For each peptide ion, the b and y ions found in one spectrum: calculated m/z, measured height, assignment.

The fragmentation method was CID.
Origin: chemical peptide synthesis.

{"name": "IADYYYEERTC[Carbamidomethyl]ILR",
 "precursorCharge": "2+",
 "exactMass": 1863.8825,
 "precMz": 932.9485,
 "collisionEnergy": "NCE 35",
 "ions": {"288.203": [1, "y2"],"300.155": [1, "b3"],"401.287": [1, "y3"],"463.219": [1, "b4"],"474.258": [4, "y7 2+"],"538.779": [1, "y8 2+"],"561.318": [2, "y4"],"602.269": [1, "b9 2+"],"620.311": [1, "y9 2+"],"626.282": [1, "b5"],"652.793": [1, "b10 2+"],"662.365": [5, "y5"],"701.843": [2, "y10 2+"],"732.809": [1, "b11 2+"],"783.375": [100, "y11 2+"],"789.345": [1, "b6"],"789.351": [1, "b12 2+"],"818.466": [4, "y6"],"840.888": [7, "y12 2+"],"876.406": [1, "y13 2+"],"918.388": [1, "b7"],"947.509": [2, "y7"],"1047.431": [1, "b8"],"1076.552": [1, "y8"],"1203.532": [2, "b9"],"1239.615": [1, "y9"],"1304.579": [1, "b10"],"1402.678": [1, "y10"],"1464.610": [1, "b11"],"1565.742": [1, "y11"],"1577.694": [1, "b12"],"1680.769": [1, "y12"],"1690.778": [5, "b13"],"1751.806": [1, "y13"]}}

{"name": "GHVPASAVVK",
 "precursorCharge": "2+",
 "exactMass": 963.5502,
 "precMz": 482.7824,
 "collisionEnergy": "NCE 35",
 "ions": {"147.113": [1, "y1"],"195.088": [32, "b2"],"246.181": [1, "y2"],"275.143": [1, "b6 2+"],"294.156": [49, "b3"],"336.208": [1, "y7 2+"],"345.250": [1, "y3"],"360.195": [1, "b8 2+"],"385.742": [1, "y8 2+"],"391.209": [1, "b4"],"409.730": [1, "b9 2+"],"416.287": [1, "y4"],"454.272": [1, "y9 2+"],"462.246": [1, "b5"],"503.319": [1, "y5"],"549.278": [1, "b6"],"574.356": [1, "y6"],"620.315": [1, "b7"],"671.409": [100, "y7"],"719.383": [2, "b8"],"770.477": [24, "y8"],"818.452": [2, "b9"]}}

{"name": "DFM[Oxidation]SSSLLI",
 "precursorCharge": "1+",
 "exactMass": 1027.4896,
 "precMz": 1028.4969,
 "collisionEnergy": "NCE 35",
 "ions": {"358.270": [1, "y3"],"410.138": [1, "b3"],"445.302": [1, "y4"],"497.170": [1, "b4"],"532.334": [1, "y5"],"584.202": [2, "b5"],"619.366": [2, "y6"],"671.234": [3, "b6"],"766.401": [18, "y7"],"784.318": [28, "b7"],"897.402": [100, "b8"],"913.470": [1, "y8"]}}

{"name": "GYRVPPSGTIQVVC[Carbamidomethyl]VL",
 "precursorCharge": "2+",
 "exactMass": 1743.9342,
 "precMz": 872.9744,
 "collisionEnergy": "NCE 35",
 "ions": {"377.193": [7, "b3"],"391.201": [7, "y3"],"407.714": [1, "b8 2+"],"458.238": [2, "b9 2+"],"476.262": [12, "b4"],"490.269": [4, "y4"],"573.314": [3, "b5"],"578.809": [1, "b11 2+"],"589.338": [3, "y5"],"628.343": [4, "b12 2+"],"670.367": [2, "b6"],"677.878": [9, "b13 2+"],"717.396": [5, "y6"],"757.893": [49, "b14 2+"],"762.932": [6, "y14 2+"],"807.427": [100, "b15 2+"],"814.421": [8, "b8"],"830.480": [2, "y7"],"844.464": [14, "y15 2+"],"915.468": [2, "b9"],"931.528": [2, "y8"],"988.550": [2, "y9"],"1028.552": [8, "b10"],"1075.582": [1, "y10"],"1156.611": [7, "b11"],"1172.634": [2, "y11"],"1255.679": [13, "b12"],"1269.687": [20, "y12"],"1354.748": [22, "b13"],"1368.755": [5, "y13"],"1514.778": [1, "b14"],"1524.857": [1, "y14"]}}

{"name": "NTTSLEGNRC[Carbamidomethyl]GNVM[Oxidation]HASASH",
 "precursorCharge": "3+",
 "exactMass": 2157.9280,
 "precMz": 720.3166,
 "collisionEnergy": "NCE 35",
 "ions": {"216.098": [4, "b2"],"243.109": [2, "y2"],"305.141": [1, "y6 2+"],"314.146": [1, "y3"],"317.146": [1, "b3"],"378.658": [2, "y7 2+"],"401.178": [5, "y4"],"404.178": [1, "b4"],"428.193": [2, "y8 2+"],"472.215": [6, "y5"],"487.239": [1, "b9 2+"],"517.262": [1, "b5"],"567.254": [1, "b10 2+"],"593.740": [3, "y11 2+"],"595.765": [1, "b11 2+"],"609.274": [11, "y6"],"646.304": [5, "b6"],"652.786": [4, "b12 2+"],"671.791": [9, "y12 2+"],"702.320": [24, "b13 2+"],"703.326": [13, "b7"],"728.812": [2, "y13 2+"],"756.309": [9, "y7"],"757.323": [48, "y14 2+"],"775.838": [2, "b14 2+"],"817.369": [1, "b8"],"821.844": [48, "y15 2+"],"844.367": [8, "b15 2+"],"855.378": [4, "y8"],"878.386": [34, "y16 2+"],"879.886": [10, "b16 2+"],"921.902": [77, "y17 2+"],"923.402": [15, "b17 2+"],"958.921": [7, "b18 2+"],"969.421": [1, "y9"],"972.426": [100, "y18 2+"],"973.470": [24, "b9"],"1022.950": [2, "y19 2+"],"1026.442": [2, "y10"],"1133.500": [1, "b10"],"1186.473": [1, "y11"],"1190.522": [1, "b11"],"1304.565": [1, "b12"],"1342.574": [1, "y12"],"1403.633": [1, "b13"],"1456.617": [1, "y13"],"1513.638": [1, "y14"],"1550.669": [1, "b14"],"1687.728": [1, "b15"]}}

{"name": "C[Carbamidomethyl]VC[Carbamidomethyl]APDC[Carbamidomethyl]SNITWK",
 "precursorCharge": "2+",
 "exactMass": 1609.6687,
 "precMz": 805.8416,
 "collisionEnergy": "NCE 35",
 "ions": {"260.106": [5, "b2"],"333.192": [3, "y2"],"420.137": [17, "b3"],"434.240": [12, "y3"],"454.718": [1, "y7 2+"],"491.174": [15, "b4"],"512.232": [1, "y8 2+"],"547.324": [2, "y4"],"560.758": [7, "y9 2+"],"588.227": [2, "b5"],"596.277": [1, "y10 2+"],"661.367": [2, "y5"],"676.292": [14, "y11 2+"],"703.254": [2, "b6"],"725.826": [1, "y12 2+"],"748.399": [4, "y6"],"863.284": [2, "b7"],"908.429": [5, "y7"],"950.316": [1, "b8"],"1023.456": [3, "y8"],"1064.359": [1, "b9"],"1120.509": [100, "y9"],"1177.443": [10, "b10"],"1191.546": [25, "y10"],"1278.491": [3, "b11"],"1351.577": [22, "y11"],"1450.645": [1, "y12"],"1464.570": [3, "b12"]}}

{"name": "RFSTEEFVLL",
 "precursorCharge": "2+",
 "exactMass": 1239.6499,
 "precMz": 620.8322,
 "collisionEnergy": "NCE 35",
 "ions": {"245.186": [13, "y2"],"304.177": [1, "b2"],"311.153": [1, "b5 2+"],"344.254": [1, "y3"],"391.209": [1, "b3"],"449.209": [3, "b7 2+"],"491.323": [1, "y4"],"492.257": [1, "b4"],"498.743": [46, "b8 2+"],"555.285": [100, "b9 2+"],"749.408": [1, "y6"],"750.342": [3, "b6"],"850.456": [1, "y7"],"897.410": [8, "b7"],"937.488": [1, "y8"],"996.479": [55, "b8"],"1084.556": [1, "y9"],"1109.563": [5, "b9"]}}

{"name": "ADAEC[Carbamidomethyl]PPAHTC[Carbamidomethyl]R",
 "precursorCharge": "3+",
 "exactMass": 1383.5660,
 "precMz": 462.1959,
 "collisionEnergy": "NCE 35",
 "ions": {"175.119": [1, "y1"],"187.071": [19, "b2"],"258.108": [6, "b3"],"287.132": [1, "y4 2+"],"335.150": [1, "y2"],"371.177": [3, "y6 2+"],"387.151": [8, "b4"],"419.703": [37, "y7 2+"],"436.197": [1, "y3"],"475.195": [1, "b9 2+"],"499.718": [93, "y8 2+"],"547.182": [5, "b5"],"564.240": [25, "y9 2+"],"573.256": [1, "y4"],"599.758": [100, "y10 2+"],"644.234": [1, "b6"],"644.293": [1, "y5"],"657.272": [17, "y11 2+"],"741.287": [1, "b7"],"741.346": [1, "y6"],"838.399": [1, "y7"],"998.430": [1, "y8"]}}

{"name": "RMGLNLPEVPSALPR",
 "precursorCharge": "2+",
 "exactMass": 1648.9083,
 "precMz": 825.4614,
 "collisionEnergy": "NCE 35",
 "ions": {"272.172": [7, "y2"],"288.149": [14, "b2"],"345.170": [2, "b3"],"370.227": [3, "y7 2+"],"385.256": [3, "y3"],"456.242": [5, "b8 2+"],"456.293": [5, "y4"],"458.254": [3, "b4"],"483.274": [4, "y9 2+"],"505.776": [3, "b9 2+"],"543.325": [3, "y5"],"554.303": [3, "b10 2+"],"572.297": [12, "b5"],"596.838": [3, "y11 2+"],"597.819": [3, "b11 2+"],"633.337": [4, "b12 2+"],"640.378": [29, "y6"],"653.380": [3, "y12 2+"],"685.381": [22, "b6"],"738.406": [11, "b14 2+"],"739.446": [100, "y7"],"747.411": [9, "y14 2+"],"782.434": [15, "b7"],"868.489": [3, "y8"],"911.477": [98, "b8"],"965.541": [47, "y9"],"1010.545": [39, "b9"],"1078.625": [23, "y10"],"1107.598": [1, "b10"],"1192.668": [8, "y11"],"1194.630": [4, "b11"],"1265.667": [17, "b12"],"1305.753": [1, "y12"],"1362.774": [37, "y13"],"1378.751": [46, "b13"],"1475.804": [13, "b14"],"1493.814": [21, "y14"]}}

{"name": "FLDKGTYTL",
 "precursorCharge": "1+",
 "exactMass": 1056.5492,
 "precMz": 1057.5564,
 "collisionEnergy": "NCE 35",
 "ions": {"376.187": [7, "b3"],"396.213": [1, "y3"],"497.261": [1, "y4"],"504.282": [9, "b4"],"554.282": [3, "y5"],"561.303": [17, "b5"],"662.351": [29, "b6"],"682.377": [31, "y6"],"797.404": [32, "y7"],"825.414": [100, "b7"],"910.488": [2, "y8"],"926.462": [68, "b8"]}}

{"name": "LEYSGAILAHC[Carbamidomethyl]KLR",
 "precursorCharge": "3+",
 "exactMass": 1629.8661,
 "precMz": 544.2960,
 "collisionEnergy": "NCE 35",
 "ions": {"175.119": [1, "y1"],"243.134": [9, "b2"],"288.203": [1, "y2"],"288.668": [1, "y4 2+"],"357.197": [1, "y5 2+"],"392.716": [1, "y6 2+"],"406.197": [1, "b3"],"416.298": [1, "y3"],"449.258": [1, "y7 2+"],"493.229": [1, "b4"],"505.800": [1, "y8 2+"],"528.280": [1, "b10 2+"],"541.319": [1, "y9 2+"],"550.251": [1, "b5"],"569.829": [7, "y10 2+"],"576.329": [1, "y4"],"608.295": [1, "b11 2+"],"613.345": [7, "y11 2+"],"621.288": [1, "b6"],"672.342": [1, "b12 2+"],"694.877": [100, "y12 2+"],"713.388": [1, "y5"],"728.884": [1, "b13 2+"],"734.372": [1, "b7"],"759.398": [9, "y13 2+"],"784.425": [1, "y6"],"847.456": [1, "b8"],"897.509": [1, "y7"],"918.493": [1, "b9"],"1055.552": [1, "b10"],"1215.583": [1, "b11"]}}

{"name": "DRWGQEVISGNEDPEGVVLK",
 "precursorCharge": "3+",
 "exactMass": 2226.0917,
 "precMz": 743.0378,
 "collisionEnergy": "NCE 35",
 "ions": {"229.670": [4, "y4 2+"],"258.122": [4, "b4 2+"],"258.181": [4, "y5 2+"],"260.197": [10, "y2"],"272.135": [2, "b2"],"322.151": [3, "b5 2+"],"359.265": [26, "y3"],"371.229": [15, "y7 2+"],"428.742": [14, "y8 2+"],"436.206": [24, "b7 2+"],"458.215": [11, "b3"],"458.334": [11, "y4"],"492.749": [11, "b8 2+"],"493.264": [15, "y9 2+"],"515.236": [23, "b4"],"515.355": [23, "y5"],"536.265": [20, "b9 2+"],"550.285": [7, "y10 2+"],"621.797": [36, "b11 2+"],"622.312": [67, "y12 2+"],"643.295": [28, "b5"],"644.398": [31, "y6"],"678.854": [61, "y13 2+"],"686.318": [100, "b12 2+"],"728.388": [54, "y14 2+"],"743.831": [3, "b13 2+"],"772.337": [30, "b6"],"792.358": [19, "b14 2+"],"792.909": [15, "y15 2+"],"856.477": [61, "y8"],"856.879": [61, "b15 2+"],"871.406": [39, "b7"],"885.390": [19, "b16 2+"],"885.449": [19, "y17 2+"],"934.924": [43, "b17 2+"],"978.489": [15, "y18 2+"],"984.458": [73, "b18 2+"],"984.490": [73, "b8"],"985.520": [48, "y9"],"1041.000": [29, "b19 2+"],"1056.540": [9, "y19 2+"],"1071.522": [23, "b9"],"1099.563": [14, "y10"],"1128.543": [20, "b10"],"1156.584": [18, "y11"],"1242.586": [12, "b11"],"1243.616": [19, "y12"],"1356.701": [10, "y13"],"1371.629": [2, "b12"],"1455.769": [1, "y14"],"1486.656": [2, "b13"]}}

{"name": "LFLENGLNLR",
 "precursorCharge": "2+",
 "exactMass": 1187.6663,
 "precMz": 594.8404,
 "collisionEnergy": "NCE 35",
 "ions": {"175.119": [2, "y1"],"261.160": [43, "b2"],"286.679": [1, "y5 2+"],"288.203": [13, "y2"],"343.701": [1, "y6 2+"],"374.244": [17, "b3"],"402.246": [30, "y3"],"408.222": [1, "y7 2+"],"464.764": [36, "y8 2+"],"503.286": [19, "b4"],"515.330": [11, "y4"],"538.298": [15, "y9 2+"],"572.352": [33, "y5"],"617.329": [7, "b5"],"674.351": [2, "b6"],"686.394": [58, "y6"],"787.435": [6, "b7"],"815.437": [60, "y7"],"901.478": [4, "b8"],"928.521": [100, "y8"],"1014.562": [5, "b9"],"1075.589": [2, "y9"]}}

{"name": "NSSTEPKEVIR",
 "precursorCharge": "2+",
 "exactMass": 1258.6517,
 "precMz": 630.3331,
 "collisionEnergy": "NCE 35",
 "ions": {"202.082": [6, "b2"],"288.203": [3, "y2"],"289.114": [2, "b3"],"322.708": [1, "y5 2+"],"371.235": [5, "y6 2+"],"387.271": [10, "y3"],"390.162": [1, "b4"],"435.756": [1, "y7 2+"],"437.201": [1, "b8 2+"],"486.280": [10, "y8 2+"],"486.735": [10, "b9 2+"],"516.314": [7, "y4"],"519.205": [4, "b5"],"529.796": [43, "y9 2+"],"543.277": [1, "b10 2+"],"573.312": [18, "y10 2+"],"616.257": [1, "b6"],"644.409": [2, "y5"],"741.462": [100, "y6"],"744.352": [1, "b7"],"870.504": [20, "y7"],"873.395": [5, "b8"],"971.552": [20, "y8"],"972.463": [11, "b9"],"1058.584": [10, "y9"],"1085.547": [5, "b10"],"1145.616": [1, "y10"]}}